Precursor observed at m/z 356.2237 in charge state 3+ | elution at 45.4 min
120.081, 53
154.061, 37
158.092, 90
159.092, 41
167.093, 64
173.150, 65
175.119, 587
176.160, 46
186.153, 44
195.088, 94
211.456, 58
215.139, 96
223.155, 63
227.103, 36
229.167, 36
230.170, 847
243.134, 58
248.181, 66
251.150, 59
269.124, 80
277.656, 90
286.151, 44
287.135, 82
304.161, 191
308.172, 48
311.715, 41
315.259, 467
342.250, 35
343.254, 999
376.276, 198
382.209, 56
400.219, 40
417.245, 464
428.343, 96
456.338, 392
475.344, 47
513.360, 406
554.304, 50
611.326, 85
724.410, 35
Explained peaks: 175.119 [y1 +R] | 304.161 [y2 +E] | 417.245 [y3 +L] | 554.304 [y4 +H] | 277.656 [y4 2+] | 611.326 [y5 +G] | 724.410 [y6 +L] | 343.254 [b1 +(tmt)-L] | 456.338 [b2 +L] | 513.360 [b3 +G] | 158.092 [y1-NH3] | 286.151 [y2-H2O] | 287.135 [y2-NH3] | 400.219 [y3-NH3] | 315.259 [a1] | 428.343 [a2] | 167.093 [GH-CO internal] | 195.088 [GH internal] | 215.139 [LE-CO internal] | 223.155 [HL-CO internal] | 243.134 [LE internal] | 251.150 [HL internal] | 308.172 [LGH internal] | 230.170 [tag ion]
Matches:
- (tmt)-LLGHLER - 0.98
Modifications: a TMT 6/10/11-plex tag on the N-terminus; Mass error: -0.5 ppm; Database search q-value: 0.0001; Observed mass: 1065.649 Da

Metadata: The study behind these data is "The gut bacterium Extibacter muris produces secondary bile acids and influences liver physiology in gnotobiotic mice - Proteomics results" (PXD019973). The sample derives from Mus musculus. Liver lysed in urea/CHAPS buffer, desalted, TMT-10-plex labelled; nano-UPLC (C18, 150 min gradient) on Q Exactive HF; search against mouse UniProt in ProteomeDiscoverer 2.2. Recorded for this sample: material: liver. Peptides were produced with trypsin as the protease. Instrument used: Q Exactive HF.